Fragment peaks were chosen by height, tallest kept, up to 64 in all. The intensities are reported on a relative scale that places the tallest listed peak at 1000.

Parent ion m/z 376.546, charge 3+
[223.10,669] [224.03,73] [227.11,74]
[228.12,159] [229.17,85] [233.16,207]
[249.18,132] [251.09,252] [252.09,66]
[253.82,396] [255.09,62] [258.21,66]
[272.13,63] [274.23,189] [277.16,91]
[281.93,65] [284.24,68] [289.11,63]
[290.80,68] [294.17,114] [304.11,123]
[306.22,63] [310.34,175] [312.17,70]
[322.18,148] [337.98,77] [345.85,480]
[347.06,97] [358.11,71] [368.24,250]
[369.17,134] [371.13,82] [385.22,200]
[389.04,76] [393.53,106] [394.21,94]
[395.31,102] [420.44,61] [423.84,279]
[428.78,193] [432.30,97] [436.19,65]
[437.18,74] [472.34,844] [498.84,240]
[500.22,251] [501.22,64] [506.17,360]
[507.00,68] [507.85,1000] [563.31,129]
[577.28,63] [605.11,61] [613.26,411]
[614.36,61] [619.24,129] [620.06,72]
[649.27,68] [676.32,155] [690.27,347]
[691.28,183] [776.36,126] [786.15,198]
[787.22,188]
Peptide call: (-17.03)-QPLALNVAYR [likely, 70%]
Observed mass: 1126.616 Da
Fragment matches: 253.82: b(5)(2+), 294.17: a(3), 304.11: b(3)-H2O, 322.18: b(3), 337.98: y(2), 368.24: y(6)(2+), 506.17: b(5), 507.00: b(5) M+1

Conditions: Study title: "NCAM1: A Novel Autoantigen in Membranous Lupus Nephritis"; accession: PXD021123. The biological material was derived from Homo sapiens. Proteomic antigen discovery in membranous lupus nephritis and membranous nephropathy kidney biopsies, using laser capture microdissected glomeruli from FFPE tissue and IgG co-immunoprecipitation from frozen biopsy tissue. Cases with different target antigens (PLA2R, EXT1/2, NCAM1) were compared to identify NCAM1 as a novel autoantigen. Digested with trypsin. Run on Orbitrap Fusion Lumos. Expect fragment mass errors of up to 0.5 m/z.